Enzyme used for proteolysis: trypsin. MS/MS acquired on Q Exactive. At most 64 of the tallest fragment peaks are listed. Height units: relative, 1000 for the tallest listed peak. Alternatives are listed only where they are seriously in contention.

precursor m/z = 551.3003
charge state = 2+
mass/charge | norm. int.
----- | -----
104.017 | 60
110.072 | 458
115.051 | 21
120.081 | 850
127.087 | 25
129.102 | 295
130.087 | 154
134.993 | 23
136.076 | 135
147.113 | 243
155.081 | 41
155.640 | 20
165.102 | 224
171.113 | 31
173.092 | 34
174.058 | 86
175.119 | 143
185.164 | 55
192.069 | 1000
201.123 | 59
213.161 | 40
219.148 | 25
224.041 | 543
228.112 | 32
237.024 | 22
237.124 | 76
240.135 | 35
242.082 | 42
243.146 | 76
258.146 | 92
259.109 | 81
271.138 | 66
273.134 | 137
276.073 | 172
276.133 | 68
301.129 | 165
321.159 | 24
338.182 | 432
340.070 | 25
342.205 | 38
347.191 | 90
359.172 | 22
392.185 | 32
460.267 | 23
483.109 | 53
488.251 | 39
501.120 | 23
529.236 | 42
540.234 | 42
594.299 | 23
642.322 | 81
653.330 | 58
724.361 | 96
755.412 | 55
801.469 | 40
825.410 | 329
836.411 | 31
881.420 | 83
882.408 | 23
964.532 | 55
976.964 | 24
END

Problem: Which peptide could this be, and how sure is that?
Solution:
- HYIDLIAEK [99%]

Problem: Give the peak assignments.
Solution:
imm H 110.07
y1-H2O 129.10
y1-NH3 130.09
imm Y 136.08
y1 147.11
y2-H2O 258.15
a2 273.13
b2 301.13
y3 347.19
b4 529.24
b5 642.32
b6 755.41
y7 801.47
y8 964.53

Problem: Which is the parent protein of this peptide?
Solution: Heme chaperone HemW (hemW, P54304), residues 283 to 291.